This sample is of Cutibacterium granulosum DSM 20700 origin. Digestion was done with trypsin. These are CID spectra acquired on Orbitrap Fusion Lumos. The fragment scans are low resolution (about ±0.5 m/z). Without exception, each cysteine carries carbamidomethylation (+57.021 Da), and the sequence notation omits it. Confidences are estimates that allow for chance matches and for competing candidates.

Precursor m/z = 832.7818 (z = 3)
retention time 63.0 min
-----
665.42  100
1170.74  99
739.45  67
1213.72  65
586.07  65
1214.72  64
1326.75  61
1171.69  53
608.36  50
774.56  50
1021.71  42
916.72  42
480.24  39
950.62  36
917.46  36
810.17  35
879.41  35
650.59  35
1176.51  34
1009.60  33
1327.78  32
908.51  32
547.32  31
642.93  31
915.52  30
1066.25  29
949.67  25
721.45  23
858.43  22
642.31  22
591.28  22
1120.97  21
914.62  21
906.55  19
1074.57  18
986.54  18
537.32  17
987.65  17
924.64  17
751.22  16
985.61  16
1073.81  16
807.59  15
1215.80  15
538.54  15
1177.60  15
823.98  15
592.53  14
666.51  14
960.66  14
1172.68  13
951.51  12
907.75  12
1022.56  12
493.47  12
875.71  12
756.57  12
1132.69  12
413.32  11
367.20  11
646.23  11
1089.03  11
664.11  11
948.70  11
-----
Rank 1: MDTSRPIIALDLPSAGHALGFVSK (secure)
Modified residues: none; Chemical formula: C111H182N30O33S; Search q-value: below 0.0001; Precursor neutral mass: 2495.324 Da; Stretches of unproven order: M1-R5, P6-I8, L10-D11, P13-S14, F21-K24
Fragment ions:
1170.74  y12
1213.72  b11
586.07  y12 2+
1326.75  b12
1171.69  y12 iso1
480.24  y4
650.59  y6
1327.78  b12 iso1
915.52  y9
1066.25  y21-H2O 2+
721.45  y7
858.43  y8
642.31  y13 2+
591.28  b5
914.62  b8
986.54  y10
537.32  y5
985.61  b9
1073.81  b21-H2O 2+ or y11
493.47  b9 2+
756.57  y15 2+
664.11  b12 2+